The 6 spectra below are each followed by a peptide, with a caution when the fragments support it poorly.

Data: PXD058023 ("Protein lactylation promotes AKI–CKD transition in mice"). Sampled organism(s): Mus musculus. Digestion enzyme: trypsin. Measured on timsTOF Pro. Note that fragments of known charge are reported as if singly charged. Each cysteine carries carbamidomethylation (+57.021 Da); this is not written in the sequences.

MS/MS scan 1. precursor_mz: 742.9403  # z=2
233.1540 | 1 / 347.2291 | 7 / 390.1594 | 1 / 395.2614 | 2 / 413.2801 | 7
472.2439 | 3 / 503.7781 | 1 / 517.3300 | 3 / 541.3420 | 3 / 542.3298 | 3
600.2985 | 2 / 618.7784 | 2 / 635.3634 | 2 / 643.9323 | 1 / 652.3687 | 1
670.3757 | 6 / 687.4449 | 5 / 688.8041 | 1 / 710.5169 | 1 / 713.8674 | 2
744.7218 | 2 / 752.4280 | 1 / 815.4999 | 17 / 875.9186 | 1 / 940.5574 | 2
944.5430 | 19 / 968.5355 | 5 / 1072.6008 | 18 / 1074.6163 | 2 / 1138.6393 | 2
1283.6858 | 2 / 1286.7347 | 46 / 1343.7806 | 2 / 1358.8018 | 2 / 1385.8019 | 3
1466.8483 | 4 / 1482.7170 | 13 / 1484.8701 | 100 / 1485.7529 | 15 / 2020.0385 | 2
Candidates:
* VVK(hib)QEAGGLGISIK - 90%
Matched intensity: 80%
Source protein: Beta-2-syntrophin (Sntb2, Q61235)
Measured neutral mass: 1483.866 Da
Interpreted peaks: 347.2291 (y3), 395.2614 (b3-H2O), 413.2801 (b3), 472.2439 (internal K(hib)QE), 517.3300 (y5), 541.3420 (b4), 635.3634 (y12-NH3 2+), 652.3687 (b5-H2O), 670.3757 (b5), 687.4449 (y7), 815.4999 (y9), 944.5430 (y10), 968.5355 (b9), 1072.6008 (y11), 1138.6393 (b11), 1286.7347 (y12), 1385.8019 (y13), 1484.8701 (parent)

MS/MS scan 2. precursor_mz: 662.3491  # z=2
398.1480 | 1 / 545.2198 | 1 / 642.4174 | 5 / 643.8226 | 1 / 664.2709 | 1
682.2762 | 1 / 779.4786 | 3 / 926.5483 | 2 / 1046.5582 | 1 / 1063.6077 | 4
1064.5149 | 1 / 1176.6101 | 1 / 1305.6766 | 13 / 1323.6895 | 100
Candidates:
* EMHFHPK(hib)ALK - 85%
* anything else - 15%
Matched intensity: 88%
Measured neutral mass: 1322.684 Da
Interpreted peaks: 398.1480 (b3), 545.2198 (b4), 642.4174 (y5), 664.2709 (b5-H2O), 682.2762 (b5), 779.4786 (y6), 926.5483 (y7), 1063.6077 (y8), 1064.5149 (b8), 1323.6895 (parent)

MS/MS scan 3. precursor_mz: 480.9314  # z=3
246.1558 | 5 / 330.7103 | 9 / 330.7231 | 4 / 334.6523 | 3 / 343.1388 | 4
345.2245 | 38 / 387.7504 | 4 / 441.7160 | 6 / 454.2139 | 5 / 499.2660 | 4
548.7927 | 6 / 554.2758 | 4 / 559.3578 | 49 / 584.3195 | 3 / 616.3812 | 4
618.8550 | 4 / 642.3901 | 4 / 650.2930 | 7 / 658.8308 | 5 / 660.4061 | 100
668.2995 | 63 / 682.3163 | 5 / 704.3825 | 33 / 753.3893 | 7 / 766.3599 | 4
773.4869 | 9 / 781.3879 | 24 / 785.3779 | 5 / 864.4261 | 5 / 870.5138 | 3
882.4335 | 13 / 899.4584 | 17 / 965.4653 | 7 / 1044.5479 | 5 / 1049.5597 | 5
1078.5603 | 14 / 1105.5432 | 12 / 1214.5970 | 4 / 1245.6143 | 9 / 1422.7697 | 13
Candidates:
* ASHSAVDITK(hib)VAR - 40%
* anything else - 60%
Measured neutral mass: 1439.772 Da
Interpreted peaks: 246.1558 (y2), 330.7103 (y5 2+), 334.6523 (b7 2+), 345.2245 (y3), 441.7160 (b9 2+), 548.7927 (b10 2+), 559.3578 (y4), 642.3901 (y5-H2O), 650.2930 (b7-H2O), 660.4061 (y5), 668.2995 (b7), 753.3893 (a8), 773.4869 (y6), 781.3879 (b8), 864.4261 (b9-H2O), 870.5138 (y7-H2O), 882.4335 (b9), 1078.5603 (b10-H2O)

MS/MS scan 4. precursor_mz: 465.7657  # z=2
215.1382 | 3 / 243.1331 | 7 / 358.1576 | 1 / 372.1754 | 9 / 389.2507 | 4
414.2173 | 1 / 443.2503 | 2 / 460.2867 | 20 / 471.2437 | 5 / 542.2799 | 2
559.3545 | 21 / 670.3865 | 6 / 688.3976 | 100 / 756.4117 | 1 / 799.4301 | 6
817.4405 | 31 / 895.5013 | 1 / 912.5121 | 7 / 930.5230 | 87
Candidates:
* LEEVAK(hib)R - 90%
Matched intensity: 97%
Source protein: Cytochrome b5 type B (Cyb5b, Q9CQX2)
Measured neutral mass: 929.517 Da
Interpreted peaks: 215.1382 (a2), 243.1331 (b2), 358.1576 (internal EEV), 372.1754 (b3), 389.2507 (y2), 443.2503 (a4), 460.2867 (y3), 471.2437 (b4), 542.2799 (b5), 559.3545 (y4), 670.3865 (y5-H2O), 688.3976 (y5), 756.4117 (b6), 799.4301 (y6-H2O), 817.4405 (y6), 930.5230 (parent)

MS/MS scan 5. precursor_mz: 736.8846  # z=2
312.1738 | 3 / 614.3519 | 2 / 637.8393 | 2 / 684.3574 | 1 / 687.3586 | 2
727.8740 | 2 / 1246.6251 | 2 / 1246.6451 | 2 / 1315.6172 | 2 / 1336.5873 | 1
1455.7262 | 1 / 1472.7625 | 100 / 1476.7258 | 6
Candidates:
* VQGCFK(hib)EILHR - 25%
* anything else - 75%
Measured neutral mass: 1471.755 Da
Interpreted peaks: 312.1738 (y2), 687.3586 (y10 2+), 727.8740 (parent-H2O 2+), 1472.7625 (parent)

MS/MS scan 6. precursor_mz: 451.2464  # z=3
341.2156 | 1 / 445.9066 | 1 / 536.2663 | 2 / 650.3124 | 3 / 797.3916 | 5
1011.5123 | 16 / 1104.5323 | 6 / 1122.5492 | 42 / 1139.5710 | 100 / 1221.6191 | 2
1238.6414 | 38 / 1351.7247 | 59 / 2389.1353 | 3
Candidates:
* LVQK(hib)FNHSHR - 90%
Matched intensity: 95%
Source protein: NSFL1 cofactor p47 (Nsfl1c, Q9CZ44)
Measured neutral mass: 1350.717 Da
Interpreted peaks: 341.2156 (b3), 536.2663 (y4), 650.3124 (y5), 1011.5123 (y7), 1122.5492 (y8-NH3), 1139.5710 (y8), 1221.6191 (y9-NH3), 1238.6414 (y9), 1351.7247 (parent)